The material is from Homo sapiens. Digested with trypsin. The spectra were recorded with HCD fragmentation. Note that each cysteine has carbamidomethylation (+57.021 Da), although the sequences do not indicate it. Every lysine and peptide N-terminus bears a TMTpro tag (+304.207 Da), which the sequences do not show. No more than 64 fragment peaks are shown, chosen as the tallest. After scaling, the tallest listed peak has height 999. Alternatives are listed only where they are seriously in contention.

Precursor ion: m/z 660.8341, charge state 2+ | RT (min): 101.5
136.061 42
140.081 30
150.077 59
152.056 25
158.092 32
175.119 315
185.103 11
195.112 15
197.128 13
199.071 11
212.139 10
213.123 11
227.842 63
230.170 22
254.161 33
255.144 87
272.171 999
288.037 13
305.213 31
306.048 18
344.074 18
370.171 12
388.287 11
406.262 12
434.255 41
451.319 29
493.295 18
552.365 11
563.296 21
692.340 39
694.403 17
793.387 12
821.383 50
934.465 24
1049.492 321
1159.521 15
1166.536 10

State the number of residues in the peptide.
It has 8 residues.

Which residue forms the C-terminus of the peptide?
It is arginine (R).

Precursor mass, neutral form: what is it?
1319.654 Da, where the mass equals 2 times (m/z − 1.00728).

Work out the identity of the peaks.
y1 +R	175.12
y2 +P	272.17
b1 +E	434.26
b2 +E	563.30
b3 +E	692.34
b4 +E	821.38
b5 +L	934.47
b6 +D	1049.49
y1-NH3	158.09
y2-H2O	254.16
y2-NH3	255.14
y3-NH3	370.17
a1	406.26
a4	793.39
whole tag	305.21

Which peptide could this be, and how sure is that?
{"EEEELDPR": "99%"}

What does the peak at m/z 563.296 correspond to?
m/z 563.296 is due to b2, that is, the first 2 residues (EE), charge 1+.

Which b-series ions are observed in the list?
b1, b2, b3, b4, b5 and b6.

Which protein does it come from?
SH3 domain-binding protein 5-like (SH3BP5L, Q7L8J4), residues 52 to 59.

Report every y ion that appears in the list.
y1 and y2.